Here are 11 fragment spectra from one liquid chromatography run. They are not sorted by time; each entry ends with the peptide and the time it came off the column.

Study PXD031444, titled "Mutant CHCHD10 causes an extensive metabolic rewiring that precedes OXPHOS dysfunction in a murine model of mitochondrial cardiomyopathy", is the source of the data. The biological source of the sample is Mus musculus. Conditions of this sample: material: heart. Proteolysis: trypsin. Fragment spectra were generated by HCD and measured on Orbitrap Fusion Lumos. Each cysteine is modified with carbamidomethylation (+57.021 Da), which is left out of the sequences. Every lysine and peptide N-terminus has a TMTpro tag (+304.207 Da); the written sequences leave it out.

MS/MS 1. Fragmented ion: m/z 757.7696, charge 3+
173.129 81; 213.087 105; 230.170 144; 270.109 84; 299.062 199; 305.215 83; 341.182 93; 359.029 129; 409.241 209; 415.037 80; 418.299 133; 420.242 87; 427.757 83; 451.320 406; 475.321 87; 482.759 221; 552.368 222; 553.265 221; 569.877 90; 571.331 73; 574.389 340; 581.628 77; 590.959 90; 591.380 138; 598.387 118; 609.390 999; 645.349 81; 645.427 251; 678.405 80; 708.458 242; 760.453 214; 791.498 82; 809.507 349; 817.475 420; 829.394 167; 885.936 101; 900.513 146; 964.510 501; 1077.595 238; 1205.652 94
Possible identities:
1) LGVADGM[+15.9949]LQTGVTVGTK, probability 99%
What each peak is:
mz,ion
609.390,y3+
964.510,b7+
817.475,b6+
451.320,y1+
809.507,y5+
574.389,b3+
645.427,b4+
708.458,y4+
1077.595,b8+
552.368,y2+
760.453,b5+
900.513,b7-CH4SO+
591.380,y3-H2O+
418.299,b1+
1205.652,b9+
475.321,b2+
305.215,tag ion
791.498,y5-H2O+
Elution time: 63.8 minutes

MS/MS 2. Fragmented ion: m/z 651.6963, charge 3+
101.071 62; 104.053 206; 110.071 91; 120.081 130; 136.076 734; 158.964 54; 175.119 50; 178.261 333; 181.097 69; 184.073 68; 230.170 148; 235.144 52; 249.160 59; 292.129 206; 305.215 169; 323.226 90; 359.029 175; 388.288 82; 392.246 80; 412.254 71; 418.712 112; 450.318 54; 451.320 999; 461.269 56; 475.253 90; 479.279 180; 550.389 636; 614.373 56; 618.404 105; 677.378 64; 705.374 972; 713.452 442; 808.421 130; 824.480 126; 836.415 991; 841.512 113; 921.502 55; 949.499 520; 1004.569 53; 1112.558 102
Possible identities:
1) SSPEMLYQYVK, probability 99%
What each peak is:
mz,ion
451.320,y1+
836.415,b5+
705.374,b4+
136.076,immonium Y
550.389,y2+
949.499,b6+
713.452,y3+
104.053,immonium M
292.129,internal YQ
479.279,b2+
305.215,tag ion
808.421,a5+
824.480,y4-NH3+
841.512,y4+
1112.558,b7+
392.246,b1+
677.378,a4+
101.071,immonium Q
461.269,b2-H2O+
921.502,a6+
1004.569,y5+
Elution time: 72.4 minutes

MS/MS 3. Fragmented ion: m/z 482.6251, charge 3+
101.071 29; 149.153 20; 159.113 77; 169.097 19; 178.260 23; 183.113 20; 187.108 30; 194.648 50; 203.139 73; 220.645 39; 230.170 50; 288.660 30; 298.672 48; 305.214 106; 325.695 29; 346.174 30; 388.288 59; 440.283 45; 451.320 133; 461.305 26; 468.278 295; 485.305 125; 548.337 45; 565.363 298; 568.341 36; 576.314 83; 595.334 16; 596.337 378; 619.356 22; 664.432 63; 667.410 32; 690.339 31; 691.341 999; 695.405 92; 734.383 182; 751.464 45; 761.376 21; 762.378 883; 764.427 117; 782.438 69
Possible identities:
1) YQVSVNK, probability 99%
What each peak is:
mz,ion
596.337,b2+
565.363,y2+
468.278,b1+
451.320,y1+
764.427,b4-H2O+
305.214,tag ion
695.405,b3+
782.438,b4+
664.432,y3+
440.283,a1+
751.464,y4+
548.337,y2-NH3+
568.341,a2+
667.410,a3+
101.071,immonium Q
Elution time: 38.7 minutes

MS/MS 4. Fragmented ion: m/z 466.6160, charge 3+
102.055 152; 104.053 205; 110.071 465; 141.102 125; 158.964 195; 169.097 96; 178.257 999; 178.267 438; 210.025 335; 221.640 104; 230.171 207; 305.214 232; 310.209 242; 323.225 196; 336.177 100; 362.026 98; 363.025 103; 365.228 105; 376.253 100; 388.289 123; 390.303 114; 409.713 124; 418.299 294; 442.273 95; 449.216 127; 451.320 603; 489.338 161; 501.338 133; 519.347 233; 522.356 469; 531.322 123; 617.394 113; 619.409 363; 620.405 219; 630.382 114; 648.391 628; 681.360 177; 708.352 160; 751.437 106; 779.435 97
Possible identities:
1) LTEMPAK, probability 99%
What each peak is:
mz,ion
648.391,b3+
451.320,y1+
522.356,y2+
619.409,y3+
418.299,b1+
310.209,y3++
519.347,b2+
305.214,tag ion
104.053,immonium M
102.055,immonium E
501.338,b2-H2O+
141.102,internal PA-CO
630.382,b3-H2O+
390.303,a1+
751.437,a4+
779.435,b4+
169.097,internal PA
Elution time: 48.5 minutes

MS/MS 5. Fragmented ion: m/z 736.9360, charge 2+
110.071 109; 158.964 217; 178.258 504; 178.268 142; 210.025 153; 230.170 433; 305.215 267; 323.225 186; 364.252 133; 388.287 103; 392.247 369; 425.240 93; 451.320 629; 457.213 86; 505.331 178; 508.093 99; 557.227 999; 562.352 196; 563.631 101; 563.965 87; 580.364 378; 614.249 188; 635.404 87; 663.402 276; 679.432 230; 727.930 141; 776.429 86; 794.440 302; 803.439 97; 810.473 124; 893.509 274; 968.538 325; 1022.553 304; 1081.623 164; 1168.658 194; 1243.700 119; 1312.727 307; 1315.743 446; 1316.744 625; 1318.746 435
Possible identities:
1) SIGTMVEK, probability 99%
What each peak is:
mz,ion
451.320,y1+
580.364,y2+
392.247,b1+
968.538,y6+
1022.553,b7+
794.440,b5+
663.402,b4+
893.509,b6+
305.215,tag ion
679.432,y3+
562.352,b3+
505.331,b2+
1081.623,y7+
727.930,prec-H2O++
364.252,a1+
810.473,y4+
635.404,a4+
776.429,b5-H2O+
Elution time: 49.4 minutes

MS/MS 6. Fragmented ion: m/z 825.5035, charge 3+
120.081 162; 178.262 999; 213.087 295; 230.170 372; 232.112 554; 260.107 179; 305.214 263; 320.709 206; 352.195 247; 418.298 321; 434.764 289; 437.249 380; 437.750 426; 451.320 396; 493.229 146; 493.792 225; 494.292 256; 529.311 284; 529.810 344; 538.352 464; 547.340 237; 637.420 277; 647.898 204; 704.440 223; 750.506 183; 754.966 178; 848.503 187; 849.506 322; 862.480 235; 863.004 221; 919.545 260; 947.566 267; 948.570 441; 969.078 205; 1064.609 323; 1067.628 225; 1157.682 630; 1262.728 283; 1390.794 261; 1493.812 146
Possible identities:
1) IEISDKITSELVSK, probability 99%
What each peak is:
mz,ion
538.352,y2+
948.570,y6-H2O+
451.320,y1+
418.298,b1+
637.420,y3+
305.214,tag ion
919.545,b11++
547.340,b2+
862.480,b5+
1067.628,y7+
704.440,b7++
863.004,b10++
969.078,b12++
647.898,b6++
750.506,y4+
754.966,b8++
Elution time: 83.6 minutes

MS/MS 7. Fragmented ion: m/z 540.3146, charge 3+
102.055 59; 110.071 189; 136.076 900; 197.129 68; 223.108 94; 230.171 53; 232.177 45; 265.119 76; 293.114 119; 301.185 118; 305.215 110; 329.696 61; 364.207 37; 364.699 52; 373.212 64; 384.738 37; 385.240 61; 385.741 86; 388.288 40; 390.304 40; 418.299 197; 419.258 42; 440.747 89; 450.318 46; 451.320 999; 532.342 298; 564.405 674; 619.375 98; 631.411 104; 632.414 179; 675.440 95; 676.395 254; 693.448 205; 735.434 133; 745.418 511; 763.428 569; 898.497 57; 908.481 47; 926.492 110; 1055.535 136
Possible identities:
1) LNSGSYELK, probability 99%
What each peak is:
mz,ion
451.320,y1+
136.076,immonium Y
564.405,y2+
763.428,b5+
745.418,b5-H2O+
532.342,b2+
676.395,b4+
693.448,y3+
418.299,b1+
1055.535,b7+
735.434,a5+
293.114,internal YE
926.492,b6+
305.215,tag ion
619.375,b3+
675.440,y3-H2O+
265.119,internal YE-CO
102.055,immonium E
898.497,a6+
908.481,b6-H2O+
390.304,a1+
Elution time: 50.3 minutes

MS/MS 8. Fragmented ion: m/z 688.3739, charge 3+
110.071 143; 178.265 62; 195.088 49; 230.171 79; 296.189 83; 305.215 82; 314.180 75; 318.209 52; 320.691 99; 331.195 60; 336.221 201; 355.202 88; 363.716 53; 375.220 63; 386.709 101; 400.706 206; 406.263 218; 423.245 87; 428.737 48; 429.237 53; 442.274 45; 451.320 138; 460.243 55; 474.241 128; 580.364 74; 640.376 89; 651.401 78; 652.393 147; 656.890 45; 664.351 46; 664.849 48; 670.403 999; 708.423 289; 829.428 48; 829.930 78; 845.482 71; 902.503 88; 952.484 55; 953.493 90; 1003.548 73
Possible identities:
1) TPHCFLTGHGAEK, probability 99%
What each peak is:
mz,ion
708.423,y4+
406.263,b1+
400.706,b4++
110.071,immonium H
451.320,y1+
474.241,b5++
320.691,b3++
640.376,b3+
902.503,y6+
423.245,y5++
305.215,tag ion
829.930,y12++ iso1
651.401,y3+
580.364,y2+
1003.548,y7+
845.482,y5+
829.428,y12++
Elution time: 30.8 minutes

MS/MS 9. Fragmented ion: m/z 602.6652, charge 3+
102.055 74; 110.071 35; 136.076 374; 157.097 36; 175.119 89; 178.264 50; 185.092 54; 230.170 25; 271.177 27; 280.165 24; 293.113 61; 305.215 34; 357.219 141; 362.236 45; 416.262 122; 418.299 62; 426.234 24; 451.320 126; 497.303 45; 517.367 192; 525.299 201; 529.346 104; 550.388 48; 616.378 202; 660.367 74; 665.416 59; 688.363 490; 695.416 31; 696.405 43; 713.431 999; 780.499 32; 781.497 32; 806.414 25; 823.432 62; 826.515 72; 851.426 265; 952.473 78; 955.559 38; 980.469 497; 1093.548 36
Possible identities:
1) GYYYEIPSIGAIR, probability 99%
What each peak is:
mz,ion
713.431,y7+
980.469,b5+
688.363,b3+
136.076,immonium Y
851.426,b4+
616.378,y6+
525.299,b2+
357.219,y7++
416.262,y4+
529.346,y5+
175.119,y1+
952.473,a5+
660.367,a3+
102.055,immonium E
826.515,y8+
823.432,a4+
293.113,internal YE
185.092,internal PS
362.236,b1+
497.303,a2+
696.405,y7-NH3+
955.559,y9+
157.097,internal PS-CO
1093.548,b6+
305.215,tag ion
695.416,y7-H2O+
271.177,y2-NH3+
426.234,internal PSIGA
Elution time: 79.6 minutes

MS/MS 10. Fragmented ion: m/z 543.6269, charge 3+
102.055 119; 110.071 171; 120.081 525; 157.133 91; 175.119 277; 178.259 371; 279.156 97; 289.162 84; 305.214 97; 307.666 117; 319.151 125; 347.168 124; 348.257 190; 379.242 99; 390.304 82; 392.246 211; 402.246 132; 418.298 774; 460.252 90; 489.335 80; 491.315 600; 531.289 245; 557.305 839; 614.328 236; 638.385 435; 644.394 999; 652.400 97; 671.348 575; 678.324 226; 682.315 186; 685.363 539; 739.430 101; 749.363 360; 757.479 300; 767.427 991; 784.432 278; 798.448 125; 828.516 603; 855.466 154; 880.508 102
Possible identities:
1) SVFEIAM[+15.9949]ELNR, probability 99%
What each peak is:
mz,ion
767.427,b4+
491.315,b2+
685.363,y6-CH4SO+
120.081,immonium F
638.385,b3+
749.363,y6+
175.119,y1+
531.289,y4+
614.328,y5-CH4SO+
678.324,y5+
392.246,b1+
402.246,y3+
798.448,y7-CH4SO+
102.055,immonium E
880.508,b5+
739.430,a4+
305.214,tag ion
289.162,y2+
Elution time: 84.1 minutes

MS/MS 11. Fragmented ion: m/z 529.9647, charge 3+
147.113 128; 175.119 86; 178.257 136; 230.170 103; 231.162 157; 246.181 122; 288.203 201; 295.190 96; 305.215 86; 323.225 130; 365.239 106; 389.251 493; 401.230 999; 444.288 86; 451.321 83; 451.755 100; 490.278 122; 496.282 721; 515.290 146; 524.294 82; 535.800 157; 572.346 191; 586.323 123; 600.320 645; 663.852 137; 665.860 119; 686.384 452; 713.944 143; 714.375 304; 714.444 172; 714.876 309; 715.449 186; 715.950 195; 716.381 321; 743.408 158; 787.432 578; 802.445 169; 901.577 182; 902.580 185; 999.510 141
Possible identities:
1) RQPDTPAELRT, probability 99%
What each peak is:
mz,ion
401.230,b4++
600.320,b8++
787.432,y7+
389.251,y3+
686.384,y6+
572.346,b2-NH3+
231.162,b1++
535.800,b7++
999.510,y9+
451.755,b5++
295.190,b2++
305.215,tag ion
524.294,prec-NH3+++
Elution time: 20.8 minutes